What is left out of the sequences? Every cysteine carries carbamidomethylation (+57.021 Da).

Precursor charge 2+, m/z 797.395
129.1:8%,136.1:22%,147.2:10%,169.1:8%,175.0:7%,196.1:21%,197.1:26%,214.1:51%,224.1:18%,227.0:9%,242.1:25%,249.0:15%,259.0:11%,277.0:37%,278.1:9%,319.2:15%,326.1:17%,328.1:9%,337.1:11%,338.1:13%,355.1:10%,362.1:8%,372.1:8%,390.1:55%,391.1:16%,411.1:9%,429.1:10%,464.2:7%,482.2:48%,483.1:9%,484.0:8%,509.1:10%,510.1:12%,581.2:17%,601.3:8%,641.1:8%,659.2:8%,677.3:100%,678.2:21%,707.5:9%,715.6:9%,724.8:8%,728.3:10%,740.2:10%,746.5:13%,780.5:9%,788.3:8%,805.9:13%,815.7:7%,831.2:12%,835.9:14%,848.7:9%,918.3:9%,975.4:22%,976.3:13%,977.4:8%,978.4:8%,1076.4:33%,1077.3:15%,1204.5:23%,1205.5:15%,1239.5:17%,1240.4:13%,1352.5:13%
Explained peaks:
129.1 → y1-H2O
136.1 → imm. Y
147.2 → y1
214.1 → a2
224.1 → b2-H2O
242.1 → b2
319.2 → y3
337.1 → b3-H2O
338.1 → b3-NH3
355.1 → b3
464.2 → y4-H2O
482.2 → y4
483.1 → y4 M+1
581.2 → y5
601.3 → b5-H2O
659.2 → b6-NH3
677.3 → y12++
788.3 → precursor-H2O++
831.2 → y7
918.3 → y8
975.4 → y9
976.3 → y9 M+1
1076.4 → y10
1077.3 → y10 M+1
1239.5 → y11
1240.4 → y11 M+1
1352.5 → y12
ID: QIIYTGSYSVYGDK
Conf.: firm, 99%
Mods: none
Chemical formula: C73H108N16O24
Calculated mass: 1592.7722 Da
Matched intensity: 52%
Bonds covered: 10 of 13
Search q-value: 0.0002
Protein match: NAD-dependent epimerase/dehydratase (Tery_4900, Q10VA0)
Location: 102-115
Taxon: Trichodesmium erythraeum
Observed mass: 1592.775 Da
Residues whose order the peaks leave open: Q1-I2, Y8-S9, G12-D13

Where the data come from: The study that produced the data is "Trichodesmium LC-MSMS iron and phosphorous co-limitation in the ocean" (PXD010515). Species of origin: Trichodesmium erythraeum IMS101. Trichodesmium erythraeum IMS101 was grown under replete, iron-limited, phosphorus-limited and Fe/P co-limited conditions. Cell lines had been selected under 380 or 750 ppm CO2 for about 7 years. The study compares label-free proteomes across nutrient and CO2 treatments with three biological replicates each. Experimental condition: strain: IMS101. Digestion was done with trypsin. Data were collected on Orbitrap Fusion. Low-resolution MS/MS; allow 0.5 m/z on fragment masses.